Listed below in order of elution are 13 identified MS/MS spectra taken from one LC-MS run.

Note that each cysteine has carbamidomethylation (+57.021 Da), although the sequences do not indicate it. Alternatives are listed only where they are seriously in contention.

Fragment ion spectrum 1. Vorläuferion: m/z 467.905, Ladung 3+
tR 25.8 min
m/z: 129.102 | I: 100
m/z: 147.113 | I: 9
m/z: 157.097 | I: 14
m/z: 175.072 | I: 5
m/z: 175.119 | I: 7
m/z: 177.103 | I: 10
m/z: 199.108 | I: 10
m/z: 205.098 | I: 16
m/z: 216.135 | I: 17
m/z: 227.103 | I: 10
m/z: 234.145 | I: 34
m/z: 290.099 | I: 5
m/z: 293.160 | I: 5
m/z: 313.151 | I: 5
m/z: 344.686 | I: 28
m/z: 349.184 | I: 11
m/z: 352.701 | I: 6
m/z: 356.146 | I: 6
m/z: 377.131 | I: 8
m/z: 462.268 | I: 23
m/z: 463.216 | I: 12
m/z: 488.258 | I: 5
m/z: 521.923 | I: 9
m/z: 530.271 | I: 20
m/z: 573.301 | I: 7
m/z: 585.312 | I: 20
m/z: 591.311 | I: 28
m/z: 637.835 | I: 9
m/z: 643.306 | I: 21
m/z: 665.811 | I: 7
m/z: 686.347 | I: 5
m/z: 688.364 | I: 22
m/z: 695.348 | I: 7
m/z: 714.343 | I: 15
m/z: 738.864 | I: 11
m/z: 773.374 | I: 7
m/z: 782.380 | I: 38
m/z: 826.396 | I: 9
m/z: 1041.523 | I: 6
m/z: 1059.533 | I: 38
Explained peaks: 175.12 is y_1, 313.15 is b_7-H2O++, 344.69 is y_6++, 349.18 is y_3, 462.27 is y_4, 573.30 is y_5-H2O, 591.31 is y_5, 643.31 is b_7, 686.35 is a_8, 688.36 is y_6, 714.34 is b_8
Matches:
* KVGDAGDAPELSSR - 90%

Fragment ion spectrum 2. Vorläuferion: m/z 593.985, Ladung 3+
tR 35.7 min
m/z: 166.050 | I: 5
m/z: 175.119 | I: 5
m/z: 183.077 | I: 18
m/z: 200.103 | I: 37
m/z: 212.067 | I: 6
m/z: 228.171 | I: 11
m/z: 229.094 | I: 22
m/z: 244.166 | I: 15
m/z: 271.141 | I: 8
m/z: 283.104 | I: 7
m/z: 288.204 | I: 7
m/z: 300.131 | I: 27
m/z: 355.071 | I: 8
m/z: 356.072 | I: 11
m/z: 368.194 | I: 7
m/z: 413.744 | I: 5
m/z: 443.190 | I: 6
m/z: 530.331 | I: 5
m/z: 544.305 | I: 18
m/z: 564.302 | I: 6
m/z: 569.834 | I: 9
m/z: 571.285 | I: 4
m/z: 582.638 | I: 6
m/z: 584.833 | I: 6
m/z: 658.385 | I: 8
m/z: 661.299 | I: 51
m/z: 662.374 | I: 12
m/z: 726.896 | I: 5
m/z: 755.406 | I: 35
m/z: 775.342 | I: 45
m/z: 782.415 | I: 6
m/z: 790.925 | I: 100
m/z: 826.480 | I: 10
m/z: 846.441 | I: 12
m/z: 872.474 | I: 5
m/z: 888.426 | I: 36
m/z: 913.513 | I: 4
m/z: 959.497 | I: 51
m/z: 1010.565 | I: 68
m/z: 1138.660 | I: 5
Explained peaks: 175.12 is y_1, 183.08 is b_2-NH3, 200.10 is b_2, 271.14 is b_3, 288.20 is y_2, 413.74 is y_7++, 530.33 is y_4, 569.83 is y_10++, 658.39 is y_5, 662.37 is y_12++, 726.90 is y_13++, 755.41 is y_14++, 782.42 is y_15-NH3++, 790.93 is y_15++, 826.48 is y_7, 846.44 is y_16-NH3++, 913.51 is y_8, 1010.57 is y_9, 1138.66 is y_10
Matches:
* AQAGEGQKPSPAQLELR - 99%
Apparently also in the isolation window: NNALNPEEMR (2+, m/z 594.28): 229.09 is b_2, 300.13 is b_3, 661.30 is y_5, 775.34 is y_6, 888.43 is y_7

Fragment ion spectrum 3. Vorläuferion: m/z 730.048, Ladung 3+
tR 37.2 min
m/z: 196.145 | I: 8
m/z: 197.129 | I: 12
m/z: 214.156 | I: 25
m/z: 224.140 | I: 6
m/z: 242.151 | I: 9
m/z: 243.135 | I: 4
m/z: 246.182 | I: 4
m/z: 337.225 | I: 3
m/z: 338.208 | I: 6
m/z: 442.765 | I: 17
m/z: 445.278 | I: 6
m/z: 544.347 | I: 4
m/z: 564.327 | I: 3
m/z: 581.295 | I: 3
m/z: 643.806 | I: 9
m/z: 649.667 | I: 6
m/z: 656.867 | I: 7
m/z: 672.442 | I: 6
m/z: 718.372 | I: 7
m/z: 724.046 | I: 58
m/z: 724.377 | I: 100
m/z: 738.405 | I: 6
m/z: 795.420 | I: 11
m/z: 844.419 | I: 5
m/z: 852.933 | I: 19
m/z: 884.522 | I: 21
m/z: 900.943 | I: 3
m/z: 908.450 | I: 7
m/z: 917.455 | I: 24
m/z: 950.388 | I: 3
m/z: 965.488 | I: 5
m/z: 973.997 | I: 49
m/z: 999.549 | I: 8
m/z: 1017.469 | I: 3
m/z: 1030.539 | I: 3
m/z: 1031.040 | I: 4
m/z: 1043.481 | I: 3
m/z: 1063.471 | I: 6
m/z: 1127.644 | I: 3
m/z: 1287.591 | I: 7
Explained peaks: 214.16 is a_2, 224.14 is b_2-H2O, 242.15 is b_2, 243.14 is internal-LE, 246.18 is y_2, 337.23 is b_3-H2O, 338.21 is b_3-NH3, 442.77 is y_8++, 445.28 is y_4, 544.35 is y_5, 564.33 is y_10++, 581.30 is b_5-H2O, 643.81 is b_11-H2O++, 649.67 is y_17+++, 656.87 is y_12++, 672.44 is y_6, 724.05 is p-H2O+++, 724.38 is p-NH3+++, 738.41 is y_13++, 795.42 is y_14++, 844.42 is y_15-NH3++, 852.93 is y_15++, 884.52 is y_8, 908.45 is y_16-H2O++, 917.46 is y_16++, 965.49 is y_17-NH3++, 974.00 is y_17++, 999.55 is y_9, 1030.54 is y_18++, 1031.04 is y_18++ M+1, 1043.48 is b_9-H2O, 1127.64 is y_10, 1287.59 is b_11-NH3
Matches:
* QILEDNYGQKDPDKVAQVK - 99%

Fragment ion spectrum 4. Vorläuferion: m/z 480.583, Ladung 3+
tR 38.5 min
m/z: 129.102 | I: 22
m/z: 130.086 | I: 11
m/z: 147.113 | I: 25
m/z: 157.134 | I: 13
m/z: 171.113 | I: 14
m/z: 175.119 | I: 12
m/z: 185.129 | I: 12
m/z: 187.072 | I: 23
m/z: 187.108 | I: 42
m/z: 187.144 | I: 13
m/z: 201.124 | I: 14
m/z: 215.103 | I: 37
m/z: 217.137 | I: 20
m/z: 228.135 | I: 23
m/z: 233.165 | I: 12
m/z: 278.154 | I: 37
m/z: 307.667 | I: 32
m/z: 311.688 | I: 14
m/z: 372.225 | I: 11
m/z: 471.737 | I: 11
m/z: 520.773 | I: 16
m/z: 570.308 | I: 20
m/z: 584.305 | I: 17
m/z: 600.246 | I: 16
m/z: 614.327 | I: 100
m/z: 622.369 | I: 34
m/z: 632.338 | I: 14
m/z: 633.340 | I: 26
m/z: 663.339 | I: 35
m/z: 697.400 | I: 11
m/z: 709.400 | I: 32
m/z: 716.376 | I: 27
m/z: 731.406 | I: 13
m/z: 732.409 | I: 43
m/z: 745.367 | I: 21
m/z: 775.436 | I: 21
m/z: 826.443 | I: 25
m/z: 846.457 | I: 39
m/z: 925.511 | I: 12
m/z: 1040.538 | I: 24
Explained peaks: 129.10 is y_1-H2O, 130.09 is y_1-NH3, 147.11 is y_1, 311.69 is y_5++, 600.25 is b_6-H2O, 622.37 is y_5, 709.40 is y_6
Matches:
* QGEMATISPLQHK - 90%
Apparently also in the isolation window: IGEVDVEQHTLAK (3+, m/z 480.26): 171.11 is b_2, 697.40 is y_6, 826.44 is y_7, 925.51 is y_8, 1040.54 is y_9

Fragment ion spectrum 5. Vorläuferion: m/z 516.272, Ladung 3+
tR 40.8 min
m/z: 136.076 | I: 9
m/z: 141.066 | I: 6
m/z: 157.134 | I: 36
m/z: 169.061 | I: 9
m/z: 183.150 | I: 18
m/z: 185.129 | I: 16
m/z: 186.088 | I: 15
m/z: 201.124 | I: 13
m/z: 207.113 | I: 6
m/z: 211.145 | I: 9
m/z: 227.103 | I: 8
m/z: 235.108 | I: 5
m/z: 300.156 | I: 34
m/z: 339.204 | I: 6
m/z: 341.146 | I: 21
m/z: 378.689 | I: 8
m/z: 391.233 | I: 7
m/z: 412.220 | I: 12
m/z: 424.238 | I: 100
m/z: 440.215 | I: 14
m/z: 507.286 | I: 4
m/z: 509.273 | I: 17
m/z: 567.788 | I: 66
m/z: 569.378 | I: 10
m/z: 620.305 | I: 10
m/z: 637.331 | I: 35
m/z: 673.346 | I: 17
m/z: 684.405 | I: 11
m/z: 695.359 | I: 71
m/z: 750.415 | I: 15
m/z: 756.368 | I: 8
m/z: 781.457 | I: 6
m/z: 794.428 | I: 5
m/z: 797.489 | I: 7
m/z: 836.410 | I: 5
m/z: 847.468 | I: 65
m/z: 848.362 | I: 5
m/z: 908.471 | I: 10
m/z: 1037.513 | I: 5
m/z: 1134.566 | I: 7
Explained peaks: 157.13 is a_2, 185.13 is b_2, 300.16 is b_3, 341.15 is internal-PEN, 440.22 is internal-PENV, 567.79 is y_10++, 695.36 is y_6, 794.43 is y_7, 908.47 is y_8, 1037.51 is y_9, 1134.57 is y_10
Matches:
* AIDIPENVPHSQAR - 99%
Apparently also in the isolation window: ANPIQGFSAK (2+, m/z 516.78): 186.09 is b_2, 509.27 is y_5, 637.33 is y_6, 750.42 is y_7, 847.47 is y_8

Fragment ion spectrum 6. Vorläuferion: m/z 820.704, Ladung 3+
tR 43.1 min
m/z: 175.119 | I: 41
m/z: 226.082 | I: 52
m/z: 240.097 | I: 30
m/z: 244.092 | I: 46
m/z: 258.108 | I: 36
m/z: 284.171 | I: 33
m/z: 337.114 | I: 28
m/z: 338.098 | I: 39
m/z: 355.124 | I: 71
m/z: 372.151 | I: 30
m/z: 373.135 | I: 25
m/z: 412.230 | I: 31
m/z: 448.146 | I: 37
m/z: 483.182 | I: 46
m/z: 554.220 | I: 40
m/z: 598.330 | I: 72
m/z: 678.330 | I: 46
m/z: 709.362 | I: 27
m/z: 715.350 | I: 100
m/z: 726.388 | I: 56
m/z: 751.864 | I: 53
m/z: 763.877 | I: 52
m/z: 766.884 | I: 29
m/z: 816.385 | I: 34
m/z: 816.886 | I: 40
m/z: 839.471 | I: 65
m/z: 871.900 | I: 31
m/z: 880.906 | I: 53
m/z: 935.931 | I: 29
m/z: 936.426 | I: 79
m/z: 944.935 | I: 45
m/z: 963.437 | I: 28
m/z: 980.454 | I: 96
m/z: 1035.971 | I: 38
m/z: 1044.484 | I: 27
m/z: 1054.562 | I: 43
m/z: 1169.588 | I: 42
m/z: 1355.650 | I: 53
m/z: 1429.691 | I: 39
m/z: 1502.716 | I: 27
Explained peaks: 226.08 is b_2-H2O, 240.10 is internal-EQ-H2O, 244.09 is b_2, 258.11 is internal-EQ, 284.17 is y_2, 355.12 is b_3-H2O, 372.15 is internal-NEQ, 373.14 is b_3, 412.23 is y_3, 483.18 is b_4-H2O, 554.22 is b_5-H2O, 598.33 is y_5, 678.33 is y_12++, 709.36 is y_6-NH3, 726.39 is y_6, 751.86 is y_13++, 816.39 is y_14++, 816.89 is y_14++ M+1, 839.47 is y_7, 871.90 is y_15-H2O++, 880.91 is y_15++, 935.93 is y_16-H2O++, 936.43 is y_16-NH3++, 944.94 is y_16++, 980.45 is y_17++, 1035.97 is y_18-NH3++, 1044.48 is y_18++, 1054.56 is y_9, 1169.59 is y_10, 1355.65 is y_12, 1502.72 is y_13
Matches:
* ENEQAQEEFGEDSQLQSVQHK - 99%

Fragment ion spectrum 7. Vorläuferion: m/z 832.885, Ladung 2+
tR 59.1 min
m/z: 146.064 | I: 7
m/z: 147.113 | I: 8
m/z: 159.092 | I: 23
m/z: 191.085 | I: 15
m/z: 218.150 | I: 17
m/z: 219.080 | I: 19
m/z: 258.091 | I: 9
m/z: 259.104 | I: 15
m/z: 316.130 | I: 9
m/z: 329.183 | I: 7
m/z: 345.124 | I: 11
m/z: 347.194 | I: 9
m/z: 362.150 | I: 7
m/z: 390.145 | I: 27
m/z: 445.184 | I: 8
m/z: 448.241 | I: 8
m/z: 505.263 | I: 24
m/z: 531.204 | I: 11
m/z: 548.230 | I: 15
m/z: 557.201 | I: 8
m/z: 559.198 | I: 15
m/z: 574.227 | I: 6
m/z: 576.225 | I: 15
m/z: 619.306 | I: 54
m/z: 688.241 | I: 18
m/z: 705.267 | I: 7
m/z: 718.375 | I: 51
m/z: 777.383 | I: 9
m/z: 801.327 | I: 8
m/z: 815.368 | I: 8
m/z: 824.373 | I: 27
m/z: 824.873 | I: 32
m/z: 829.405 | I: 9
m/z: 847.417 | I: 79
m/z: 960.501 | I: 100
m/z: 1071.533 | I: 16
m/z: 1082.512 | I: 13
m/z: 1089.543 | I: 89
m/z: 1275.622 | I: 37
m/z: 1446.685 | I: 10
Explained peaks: 147.11 is y_1, 159.09 is imm(W), 191.09 is a_2, 218.15 is y_2, 219.08 is b_2, 258.09 is b_3-H2O, 259.10 is internal-SGN, 316.13 is internal-WE, 329.18 is y_3-H2O, 347.19 is y_3, 362.15 is a_4, 390.15 is b_4, 445.18 is internal-SGNW, 448.24 is y_4, 505.26 is y_5, 548.23 is a_5, 559.20 is b_5-NH3, 576.23 is b_5, 619.31 is y_6, 688.24 is b_6-NH3, 705.27 is b_6, 718.38 is y_7, 801.33 is b_7-NH3, 824.37 is p-NH3++, 824.87 is p-NH3++ M+1, 829.41 is y_8-H2O, 847.42 is y_8, 960.50 is y_9, 1071.53 is y_10-H2O, 1089.54 is y_10, 1275.62 is y_11, 1446.69 is y_13
Matches:
* MSGNWELEVNGTEAK - 99%

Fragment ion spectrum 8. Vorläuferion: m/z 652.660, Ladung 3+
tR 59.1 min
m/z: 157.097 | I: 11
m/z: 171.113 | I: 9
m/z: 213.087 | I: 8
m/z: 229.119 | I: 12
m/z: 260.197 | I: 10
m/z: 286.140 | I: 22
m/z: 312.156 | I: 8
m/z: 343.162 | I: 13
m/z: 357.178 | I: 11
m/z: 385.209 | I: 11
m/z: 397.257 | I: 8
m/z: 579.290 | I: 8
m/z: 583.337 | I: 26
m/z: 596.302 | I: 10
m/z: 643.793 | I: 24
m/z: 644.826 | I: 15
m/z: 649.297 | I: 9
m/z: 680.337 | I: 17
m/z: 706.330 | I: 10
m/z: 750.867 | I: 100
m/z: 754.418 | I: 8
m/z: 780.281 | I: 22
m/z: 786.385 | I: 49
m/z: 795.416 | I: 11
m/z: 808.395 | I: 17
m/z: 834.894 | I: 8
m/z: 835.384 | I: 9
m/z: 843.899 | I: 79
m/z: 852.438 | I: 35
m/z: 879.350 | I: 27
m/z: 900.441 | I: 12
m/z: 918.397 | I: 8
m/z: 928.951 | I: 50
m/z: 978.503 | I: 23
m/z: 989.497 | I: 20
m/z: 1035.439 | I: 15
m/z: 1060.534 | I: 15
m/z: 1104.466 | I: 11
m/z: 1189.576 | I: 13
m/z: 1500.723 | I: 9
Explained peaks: 157.10 is b_2, 171.11 is internal-GI, 213.09 is internal-PD, 229.12 is internal-ID, 260.20 is y_2, 286.14 is internal-GID, 312.16 is internal-PDV, 357.18 is internal-GIDA, 385.21 is b_4, 397.26 is y_3, 583.34 is y_4, 644.83 is y_11++, 649.30 is internal-PDVEAH, 750.87 is y_13++, 786.39 is y_14++, 795.42 is y_6, 834.89 is y_15-H2O++, 835.38 is y_15-NH3++, 843.90 is y_15++, 852.44 is y_7, 900.44 is y_16++, 928.95 is y_17++, 989.50 is y_8, 1060.53 is y_9, 1189.58 is y_10, 1500.72 is y_13
Matches:
* VGIDAPDVEAHGPDWHLK - 99%
Apparently also in the isolation window: HGEPEDDVVGLQTFQER (3+, m/z 652.64): 579.29 is y_4, 680.34 is y_5, 780.28 is b_7, 808.40 is y_6, 879.35 is b_8, 978.50 is y_8, 1035.44 is b_10

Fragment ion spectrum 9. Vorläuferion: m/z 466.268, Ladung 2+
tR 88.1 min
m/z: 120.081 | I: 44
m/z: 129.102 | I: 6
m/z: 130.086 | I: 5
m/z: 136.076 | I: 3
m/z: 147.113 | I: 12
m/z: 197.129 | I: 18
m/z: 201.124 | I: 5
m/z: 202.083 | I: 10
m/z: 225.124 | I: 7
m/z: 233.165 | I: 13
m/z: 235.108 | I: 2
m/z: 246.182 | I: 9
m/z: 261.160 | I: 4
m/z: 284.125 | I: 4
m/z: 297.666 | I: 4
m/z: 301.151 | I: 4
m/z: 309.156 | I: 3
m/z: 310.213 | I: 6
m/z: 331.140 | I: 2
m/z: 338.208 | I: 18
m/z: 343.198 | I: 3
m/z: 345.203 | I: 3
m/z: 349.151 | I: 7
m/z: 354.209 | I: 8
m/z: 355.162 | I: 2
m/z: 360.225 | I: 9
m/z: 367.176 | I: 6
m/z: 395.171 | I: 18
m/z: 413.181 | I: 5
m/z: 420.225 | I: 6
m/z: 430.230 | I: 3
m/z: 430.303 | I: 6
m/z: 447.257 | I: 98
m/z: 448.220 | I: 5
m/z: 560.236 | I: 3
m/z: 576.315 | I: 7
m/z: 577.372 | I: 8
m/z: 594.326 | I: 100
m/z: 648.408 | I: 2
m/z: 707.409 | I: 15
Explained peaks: 120.08 is imm(F), 129.10 is y_1-H2O, 130.09 is y_1-NH3, 147.11 is y_1, 284.13 is b_3, 355.16 is b_4, 430.30 is y_4, 577.37 is y_5, 648.41 is y_6
Matches:
* (pyro)-QATAFGLLK - 99%

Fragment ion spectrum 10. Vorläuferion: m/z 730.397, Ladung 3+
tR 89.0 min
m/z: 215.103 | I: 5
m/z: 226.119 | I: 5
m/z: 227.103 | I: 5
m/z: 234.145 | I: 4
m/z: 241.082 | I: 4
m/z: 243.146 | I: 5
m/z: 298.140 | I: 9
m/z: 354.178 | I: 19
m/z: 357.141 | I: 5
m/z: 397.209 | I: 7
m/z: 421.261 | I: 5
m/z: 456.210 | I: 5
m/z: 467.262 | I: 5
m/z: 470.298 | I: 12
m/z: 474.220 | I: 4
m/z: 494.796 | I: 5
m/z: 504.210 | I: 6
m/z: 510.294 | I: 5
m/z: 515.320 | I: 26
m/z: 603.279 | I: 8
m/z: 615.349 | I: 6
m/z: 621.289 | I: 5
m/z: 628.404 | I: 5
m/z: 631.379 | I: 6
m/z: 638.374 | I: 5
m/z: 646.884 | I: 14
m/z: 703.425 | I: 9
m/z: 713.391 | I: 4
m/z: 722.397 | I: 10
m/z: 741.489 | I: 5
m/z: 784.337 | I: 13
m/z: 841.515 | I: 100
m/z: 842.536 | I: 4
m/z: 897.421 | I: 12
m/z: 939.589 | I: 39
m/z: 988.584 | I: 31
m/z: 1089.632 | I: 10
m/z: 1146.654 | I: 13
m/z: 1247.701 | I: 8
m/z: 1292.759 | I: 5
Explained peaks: 226.12 is internal-PGA, 234.15 is y_2, 241.08 is b_2-H2O, 298.14 is internal-PEA, 354.18 is internal-PGAQ, 397.21 is internal-PEAV, 470.30 is y_9++, 510.29 is internal-PEAVL, 515.32 is y_5, 628.40 is y_6, 638.37 is y_13-NH3++, 646.88 is y_13++, 703.43 is y_14++, 741.49 is y_7, 784.34 is b_7, 842.54 is y_8, 897.42 is b_8, 939.59 is y_9, 1292.76 is y_13
Matches:
* EEEPEAVLPGAQPTLIPAISK - 90%

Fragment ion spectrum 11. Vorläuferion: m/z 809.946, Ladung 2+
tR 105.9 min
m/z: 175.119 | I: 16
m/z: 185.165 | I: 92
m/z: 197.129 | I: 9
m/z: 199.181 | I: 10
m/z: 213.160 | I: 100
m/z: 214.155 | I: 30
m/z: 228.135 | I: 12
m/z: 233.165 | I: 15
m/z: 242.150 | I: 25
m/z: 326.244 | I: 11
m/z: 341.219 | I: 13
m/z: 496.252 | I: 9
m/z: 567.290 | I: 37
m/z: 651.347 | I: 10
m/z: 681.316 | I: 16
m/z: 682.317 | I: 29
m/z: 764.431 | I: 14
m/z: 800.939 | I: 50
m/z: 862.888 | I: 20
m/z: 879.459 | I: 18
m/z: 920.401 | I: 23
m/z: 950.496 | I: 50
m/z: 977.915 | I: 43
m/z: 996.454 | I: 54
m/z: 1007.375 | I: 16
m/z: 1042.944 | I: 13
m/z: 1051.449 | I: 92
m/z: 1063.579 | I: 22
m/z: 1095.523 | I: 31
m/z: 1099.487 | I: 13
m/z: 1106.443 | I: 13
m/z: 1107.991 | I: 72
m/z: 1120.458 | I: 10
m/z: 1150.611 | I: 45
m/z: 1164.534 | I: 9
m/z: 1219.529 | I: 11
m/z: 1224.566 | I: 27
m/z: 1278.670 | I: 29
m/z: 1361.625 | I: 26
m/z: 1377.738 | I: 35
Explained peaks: 175.12 is y_1, 214.16 is a_2, 242.15 is b_2, 341.22 is b_3, 651.35 is y_5, 764.43 is y_6, 800.94 is p-H2O++, 879.46 is y_7, 950.50 is y_8, 1063.58 is y_9, 1150.61 is y_10, 1278.67 is y_11, 1377.74 is y_12
Matches:
* QIVQSIADLSEIFR - 99%
Apparently also in the isolation window: VLIFDDSFEHEVWQDASSFR (3+, m/z 809.72): 213.16 is b_2, 326.24 is b_3, 496.25 is y_4, 567.29 is y_5, 682.32 is y_6, 996.45 is y_8, 1095.52 is y_9, 1224.57 is y_10, 1361.63 is y_11

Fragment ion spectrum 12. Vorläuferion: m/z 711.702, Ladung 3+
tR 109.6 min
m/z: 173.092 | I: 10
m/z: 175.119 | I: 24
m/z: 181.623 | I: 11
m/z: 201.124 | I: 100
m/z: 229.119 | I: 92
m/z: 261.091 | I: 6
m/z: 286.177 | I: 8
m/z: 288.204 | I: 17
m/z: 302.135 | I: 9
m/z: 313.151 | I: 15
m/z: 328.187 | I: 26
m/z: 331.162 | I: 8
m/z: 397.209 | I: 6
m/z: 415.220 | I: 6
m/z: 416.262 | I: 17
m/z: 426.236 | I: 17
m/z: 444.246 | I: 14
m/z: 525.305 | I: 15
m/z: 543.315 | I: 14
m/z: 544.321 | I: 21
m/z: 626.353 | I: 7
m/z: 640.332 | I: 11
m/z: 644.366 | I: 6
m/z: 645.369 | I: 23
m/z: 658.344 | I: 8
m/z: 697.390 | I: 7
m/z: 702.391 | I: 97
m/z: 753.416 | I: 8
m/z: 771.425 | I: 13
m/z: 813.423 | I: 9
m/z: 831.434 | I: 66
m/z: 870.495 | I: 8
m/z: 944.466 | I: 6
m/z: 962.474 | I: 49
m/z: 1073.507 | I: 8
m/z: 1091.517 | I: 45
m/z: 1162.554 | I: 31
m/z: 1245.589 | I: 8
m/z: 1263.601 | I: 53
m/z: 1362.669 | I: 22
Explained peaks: 173.09 is internal-AT, 175.12 is y_1, 201.12 is a_2, 229.12 is b_2, 261.09 is internal-EM, 286.18 is internal-TAL, 288.20 is y_2, 302.14 is internal-TAE, 328.19 is b_3, 331.16 is internal-SATA, 397.21 is b_4-H2O, 415.22 is b_4, 416.26 is y_3, 544.32 is y_4, 640.33 is b_7-H2O, 645.37 is y_5, 658.34 is b_7, 702.39 is y_6, 753.42 is b_8-H2O, 771.43 is b_8, 813.42 is y_7-H2O, 831.43 is y_7, 870.50 is b_9, 944.47 is y_8-H2O, 962.47 is y_8, 1073.51 is y_9-H2O, 1091.52 is y_9, 1162.55 is y_10, 1245.59 is y_11-H2O, 1263.60 is y_11, 1362.67 is y_12
Matches:
* DLVSATALVTAEMEGTQQLR - 99%

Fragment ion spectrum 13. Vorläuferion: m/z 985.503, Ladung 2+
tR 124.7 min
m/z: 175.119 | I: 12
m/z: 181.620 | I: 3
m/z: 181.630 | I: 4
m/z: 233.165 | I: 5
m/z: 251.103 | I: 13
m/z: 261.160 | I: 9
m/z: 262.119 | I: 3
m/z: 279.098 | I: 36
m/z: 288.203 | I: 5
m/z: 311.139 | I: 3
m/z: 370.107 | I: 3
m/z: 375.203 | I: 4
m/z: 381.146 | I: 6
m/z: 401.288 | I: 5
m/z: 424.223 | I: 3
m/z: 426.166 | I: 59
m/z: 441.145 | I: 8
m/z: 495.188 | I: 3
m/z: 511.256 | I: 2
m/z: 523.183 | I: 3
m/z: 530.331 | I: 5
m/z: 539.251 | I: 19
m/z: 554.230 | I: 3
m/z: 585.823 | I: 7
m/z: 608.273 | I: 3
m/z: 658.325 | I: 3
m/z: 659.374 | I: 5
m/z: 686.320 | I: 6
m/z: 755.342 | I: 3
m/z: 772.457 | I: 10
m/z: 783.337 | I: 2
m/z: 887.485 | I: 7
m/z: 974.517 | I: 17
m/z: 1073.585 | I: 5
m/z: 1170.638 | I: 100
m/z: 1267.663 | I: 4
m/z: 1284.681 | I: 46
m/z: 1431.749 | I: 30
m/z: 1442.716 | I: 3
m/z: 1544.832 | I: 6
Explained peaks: 175.12 is y_1, 233.17 is internal-FL-CO, 251.10 is a_2, 261.16 is internal-FL, 262.12 is internal-FN, 279.10 is b_2, 288.20 is y_2, 311.14 is internal-YF, 375.20 is internal-LFN, 401.29 is y_3, 424.22 is internal-YFL, 426.17 is b_3, 511.26 is a_4, 530.33 is y_4, 539.25 is b_4, 585.82 is y_10++, 658.33 is a_5, 659.37 is y_5, 686.32 is b_5, 772.46 is y_6, 783.34 is b_6-NH3, 887.49 is y_7, 974.52 is y_8, 1073.59 is y_9, 1170.64 is y_10, 1267.66 is y_11-NH3, 1284.68 is y_11, 1431.75 is y_12, 1544.83 is y_13
Matches:
* DYFLFNPVSDIEEIIR - 99%

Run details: Source organism: Cricetulus griseus. The sample: strain: CHO-K1GS (non-antibody producing); material: cell pellet; medium: CD FortiCHO with 4 mM L-glutamine; treatment: cycloheximide before harvest; dose: 100 µg/ml for 5 min; time: 96 h (exponential phase). For digestion, trypsin was used. Instrument = Orbitrap Eclipse; fragmentation = HCD.